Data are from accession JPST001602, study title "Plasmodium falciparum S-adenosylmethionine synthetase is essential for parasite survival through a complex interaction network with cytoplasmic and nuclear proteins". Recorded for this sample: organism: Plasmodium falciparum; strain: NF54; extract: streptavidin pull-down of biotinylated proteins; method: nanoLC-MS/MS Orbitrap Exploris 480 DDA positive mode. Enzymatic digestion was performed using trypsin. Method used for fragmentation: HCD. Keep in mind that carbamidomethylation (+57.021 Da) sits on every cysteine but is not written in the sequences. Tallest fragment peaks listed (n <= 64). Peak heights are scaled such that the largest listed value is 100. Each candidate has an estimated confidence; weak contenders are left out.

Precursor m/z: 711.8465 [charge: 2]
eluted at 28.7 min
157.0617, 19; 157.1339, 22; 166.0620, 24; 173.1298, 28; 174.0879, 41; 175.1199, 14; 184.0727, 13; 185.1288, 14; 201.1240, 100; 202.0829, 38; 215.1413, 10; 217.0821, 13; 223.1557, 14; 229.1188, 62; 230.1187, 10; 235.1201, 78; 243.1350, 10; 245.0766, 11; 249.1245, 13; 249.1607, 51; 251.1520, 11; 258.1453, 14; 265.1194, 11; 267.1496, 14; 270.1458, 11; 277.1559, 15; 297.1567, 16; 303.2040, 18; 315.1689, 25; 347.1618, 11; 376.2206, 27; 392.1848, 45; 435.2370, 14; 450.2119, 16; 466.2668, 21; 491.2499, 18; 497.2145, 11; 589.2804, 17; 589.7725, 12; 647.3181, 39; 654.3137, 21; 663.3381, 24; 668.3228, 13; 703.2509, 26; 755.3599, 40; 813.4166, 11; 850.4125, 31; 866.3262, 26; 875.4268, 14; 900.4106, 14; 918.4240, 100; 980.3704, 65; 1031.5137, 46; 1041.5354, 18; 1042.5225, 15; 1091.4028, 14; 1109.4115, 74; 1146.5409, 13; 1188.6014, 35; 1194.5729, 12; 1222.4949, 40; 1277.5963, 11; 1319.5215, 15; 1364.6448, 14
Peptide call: DLYIYTYDTQK (confidence 0.99)
Mods: none
Molecular formula: C66H95N13O22
Theoretical neutral mass: 1421.6715 Da
Precursor mass error: +4.9 ppm
Cleavages seen: 7 of 10
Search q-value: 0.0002
Fragment annotation: [(201.1240, "a2"), (229.1188, "b2"), (258.1453, "y2-NH3"), (376.2206, "y3"), (392.1848, "b3"), (491.2499, "y4"), (589.2804, "y9-NH3 2+"), (654.3137, "y5"), (668.3228, "b5"), (755.3599, "y6"), (900.4106, "y7-H2O"), (918.4240, "y7"), (1031.5137, "y8"), (1194.5729, "y9")]